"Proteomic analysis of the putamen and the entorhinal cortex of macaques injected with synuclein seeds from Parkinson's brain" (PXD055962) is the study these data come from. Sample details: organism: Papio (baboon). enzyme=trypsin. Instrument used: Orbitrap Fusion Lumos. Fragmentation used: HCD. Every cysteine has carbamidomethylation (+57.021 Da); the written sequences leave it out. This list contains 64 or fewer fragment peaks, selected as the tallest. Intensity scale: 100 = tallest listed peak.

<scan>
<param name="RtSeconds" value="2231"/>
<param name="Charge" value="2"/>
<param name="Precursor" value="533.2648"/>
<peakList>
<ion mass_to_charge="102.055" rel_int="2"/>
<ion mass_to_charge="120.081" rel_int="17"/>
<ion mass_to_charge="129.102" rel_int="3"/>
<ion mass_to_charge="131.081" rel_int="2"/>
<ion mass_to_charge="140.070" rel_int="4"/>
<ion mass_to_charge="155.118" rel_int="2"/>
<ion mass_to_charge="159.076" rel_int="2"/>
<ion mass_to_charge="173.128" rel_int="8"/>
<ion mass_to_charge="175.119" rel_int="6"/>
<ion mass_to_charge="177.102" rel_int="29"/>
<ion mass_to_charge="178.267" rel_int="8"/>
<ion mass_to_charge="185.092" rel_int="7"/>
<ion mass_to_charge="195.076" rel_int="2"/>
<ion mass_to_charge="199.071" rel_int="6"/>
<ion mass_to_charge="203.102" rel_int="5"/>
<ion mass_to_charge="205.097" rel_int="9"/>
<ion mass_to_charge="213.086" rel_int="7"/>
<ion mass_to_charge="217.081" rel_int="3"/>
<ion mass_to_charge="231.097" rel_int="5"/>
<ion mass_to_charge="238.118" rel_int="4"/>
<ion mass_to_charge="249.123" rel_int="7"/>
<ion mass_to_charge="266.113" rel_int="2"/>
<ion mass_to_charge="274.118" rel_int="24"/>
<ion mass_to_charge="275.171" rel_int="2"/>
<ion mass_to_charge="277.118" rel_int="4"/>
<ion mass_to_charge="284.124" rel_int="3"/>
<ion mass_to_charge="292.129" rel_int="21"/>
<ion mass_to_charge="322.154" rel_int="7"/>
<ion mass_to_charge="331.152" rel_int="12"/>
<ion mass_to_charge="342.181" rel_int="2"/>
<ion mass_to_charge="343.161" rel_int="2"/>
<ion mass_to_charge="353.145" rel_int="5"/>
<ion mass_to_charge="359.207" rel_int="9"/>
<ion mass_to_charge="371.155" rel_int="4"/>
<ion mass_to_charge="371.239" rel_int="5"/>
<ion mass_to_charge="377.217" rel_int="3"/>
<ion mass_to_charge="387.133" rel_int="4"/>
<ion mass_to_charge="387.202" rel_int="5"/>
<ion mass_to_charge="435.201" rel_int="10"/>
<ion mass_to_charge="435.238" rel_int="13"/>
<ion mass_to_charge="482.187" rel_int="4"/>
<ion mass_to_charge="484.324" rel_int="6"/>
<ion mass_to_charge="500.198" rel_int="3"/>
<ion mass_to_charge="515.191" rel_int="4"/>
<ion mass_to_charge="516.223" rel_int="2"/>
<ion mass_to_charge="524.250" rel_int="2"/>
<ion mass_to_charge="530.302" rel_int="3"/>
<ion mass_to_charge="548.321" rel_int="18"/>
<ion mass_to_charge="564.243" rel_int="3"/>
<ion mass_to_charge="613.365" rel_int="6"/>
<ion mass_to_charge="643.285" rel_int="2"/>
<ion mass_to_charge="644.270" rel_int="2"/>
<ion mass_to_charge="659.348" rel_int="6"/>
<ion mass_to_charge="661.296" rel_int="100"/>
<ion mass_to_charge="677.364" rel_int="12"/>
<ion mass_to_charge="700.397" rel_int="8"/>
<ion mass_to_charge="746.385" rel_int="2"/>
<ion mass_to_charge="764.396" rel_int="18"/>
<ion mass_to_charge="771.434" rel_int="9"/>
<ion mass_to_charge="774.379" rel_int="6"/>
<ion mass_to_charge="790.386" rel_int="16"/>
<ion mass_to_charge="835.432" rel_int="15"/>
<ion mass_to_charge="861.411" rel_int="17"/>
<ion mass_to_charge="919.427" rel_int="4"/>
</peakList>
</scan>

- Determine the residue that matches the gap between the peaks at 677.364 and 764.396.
  Measured gap 87.032 versus residue mass 87.032: a match to serine (S).

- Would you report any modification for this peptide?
  Yes; oxidation on M8.

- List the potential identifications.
  ETASELLM[Oxidation]R
Assignment confidence: 99%

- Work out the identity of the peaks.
  102.055,a1
175.119,y1
203.102,a2
213.086,b2-H2O
231.097,b2
284.124,b3-H2O
322.154,y2
371.155,b4-H2O
371.239,y3-CH4SO
435.238,y3
484.324,y4-CH4SO
500.198,b5-H2O
548.321,y4
613.365,y5-CH4SO
659.348,y5-H2O
677.364,y5
700.397,y6-CH4SO
746.385,y6-H2O
764.396,y6
771.434,y7-CH4SO
835.432,y7
Apparently also in the isolation window: GFSIPECQK, 2+, precursor 533.25. Ions: b2 205.097, y2 275.171, b3 292.129, y3 435.201, y4 564.243, y5 661.296, y6 774.379, y7 861.411